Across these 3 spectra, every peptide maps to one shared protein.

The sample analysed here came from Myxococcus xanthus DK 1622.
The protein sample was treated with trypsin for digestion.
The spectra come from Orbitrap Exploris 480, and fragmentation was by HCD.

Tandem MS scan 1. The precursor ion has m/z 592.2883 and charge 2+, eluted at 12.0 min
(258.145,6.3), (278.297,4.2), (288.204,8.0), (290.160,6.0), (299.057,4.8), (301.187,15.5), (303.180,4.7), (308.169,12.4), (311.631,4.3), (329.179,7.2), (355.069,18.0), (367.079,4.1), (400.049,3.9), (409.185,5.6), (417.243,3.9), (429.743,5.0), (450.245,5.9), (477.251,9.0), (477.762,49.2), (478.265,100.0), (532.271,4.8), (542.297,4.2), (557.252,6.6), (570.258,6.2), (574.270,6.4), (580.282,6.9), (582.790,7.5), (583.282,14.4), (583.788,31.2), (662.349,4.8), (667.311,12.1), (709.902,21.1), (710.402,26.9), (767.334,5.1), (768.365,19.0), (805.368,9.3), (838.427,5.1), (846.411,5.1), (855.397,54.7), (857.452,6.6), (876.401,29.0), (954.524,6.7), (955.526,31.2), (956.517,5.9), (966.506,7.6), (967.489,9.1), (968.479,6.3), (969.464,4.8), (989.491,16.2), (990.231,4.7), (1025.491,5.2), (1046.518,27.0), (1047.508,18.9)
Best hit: HGIAASDDELR
Estimated confidence: secure
Next best: none found
Peak identities: 288.204: y2, 417.243: y3, 532.271: y4, 805.368: y7, 876.401: y8, 989.491: y9, 1046.518: y10, 308.169: b3, 450.245: b5, 767.334: b8, 290.160: b3-18, 583.282: p-18^2

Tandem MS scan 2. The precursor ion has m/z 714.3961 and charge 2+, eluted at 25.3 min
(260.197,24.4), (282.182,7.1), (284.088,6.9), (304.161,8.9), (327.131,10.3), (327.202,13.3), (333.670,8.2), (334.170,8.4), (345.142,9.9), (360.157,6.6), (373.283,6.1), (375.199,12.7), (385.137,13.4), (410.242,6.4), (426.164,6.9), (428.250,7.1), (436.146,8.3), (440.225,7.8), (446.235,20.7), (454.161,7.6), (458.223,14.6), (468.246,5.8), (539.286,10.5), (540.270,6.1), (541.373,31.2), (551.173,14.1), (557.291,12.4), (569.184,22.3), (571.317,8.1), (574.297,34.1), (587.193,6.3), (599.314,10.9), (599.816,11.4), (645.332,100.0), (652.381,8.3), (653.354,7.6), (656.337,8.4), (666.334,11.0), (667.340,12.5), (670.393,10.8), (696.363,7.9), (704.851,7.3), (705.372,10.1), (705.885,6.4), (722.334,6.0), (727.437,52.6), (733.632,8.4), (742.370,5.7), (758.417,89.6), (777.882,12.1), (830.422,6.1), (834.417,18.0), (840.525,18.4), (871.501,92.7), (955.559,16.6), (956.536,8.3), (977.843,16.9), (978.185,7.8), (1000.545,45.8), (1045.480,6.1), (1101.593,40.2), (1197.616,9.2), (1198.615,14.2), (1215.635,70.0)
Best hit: LVNTELLAQAAER
Estimated confidence: secure
Next best: none found
Peak identities: 304.161: y2, 375.199: y3, 446.235: y4, 574.297: y5, 645.332: y6, 758.417: y7, 871.501: y8, 1000.545: y9, 1101.593: y10, 1215.635: y11, 327.202: b3, 428.250: b4, 557.291: b5, 1197.616: y11-18, 1198.615: y11-17, 599.314: y11-18^2, 410.242: b4-18, 539.286: b5-18, 540.270: b5-17, 653.354: b6-17, 705.885: p-17^2, 327.131: int. NTE-18, 345.142: int. NTE, 458.223: int. NTEL, 599.816: y11-18^2 13C

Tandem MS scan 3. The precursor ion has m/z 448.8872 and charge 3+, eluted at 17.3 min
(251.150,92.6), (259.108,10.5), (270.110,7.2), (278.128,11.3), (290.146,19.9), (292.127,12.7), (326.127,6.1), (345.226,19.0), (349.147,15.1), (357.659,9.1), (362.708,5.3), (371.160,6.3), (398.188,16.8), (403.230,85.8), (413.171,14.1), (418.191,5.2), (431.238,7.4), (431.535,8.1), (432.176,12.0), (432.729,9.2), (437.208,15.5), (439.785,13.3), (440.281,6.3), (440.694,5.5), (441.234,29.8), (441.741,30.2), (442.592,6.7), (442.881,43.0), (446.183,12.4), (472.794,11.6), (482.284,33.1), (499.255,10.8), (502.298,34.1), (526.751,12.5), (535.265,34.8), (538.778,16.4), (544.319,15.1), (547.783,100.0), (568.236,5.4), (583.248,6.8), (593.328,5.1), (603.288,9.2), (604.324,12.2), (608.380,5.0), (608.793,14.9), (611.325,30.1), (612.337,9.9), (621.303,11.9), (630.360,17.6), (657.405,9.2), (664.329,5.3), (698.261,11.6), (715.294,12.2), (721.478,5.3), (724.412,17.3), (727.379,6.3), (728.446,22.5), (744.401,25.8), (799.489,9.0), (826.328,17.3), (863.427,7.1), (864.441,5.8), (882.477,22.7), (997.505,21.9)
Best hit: QFGMHNQVLDR
Estimated confidence: secure
Next best: none found
Peak identities: 290.146: y2, 403.230: y3, 502.298: y4, 630.360: y5, 744.401: y6, 441.234: y7^2, 535.265: y9^2, 608.793: y10^2, 715.294: b6, 727.379: y6-17, 864.441: y7-17, 526.751: y9-17^2, 259.108: b2-17, 446.183: b4-18, 583.248: b5-18, 292.127: b5-18^2, 349.147: b6-18^2, 826.328: b7-17, 442.881: p-18^3, 326.127: int. GMH
Likely also present: HLPDGTLEHLGR, charge 3, m/z 448.91; its peaks: 251.150: b2, 345.226: y3, 482.284: y4, 611.325: y5, 621.303: b6, 724.412: y6, 863.427: b8, 882.477: y8, 997.505: y9

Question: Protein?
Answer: Periplasmic chaperone PpiD (MXAN_2644, Q1D910).

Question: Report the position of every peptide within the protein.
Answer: QFGMHNQVLDR (86-96), LVNTELLAQAAER (97-109), HGIAASDDELR (110-120).

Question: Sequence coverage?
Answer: covered=35; length=524 residues; coverage=7%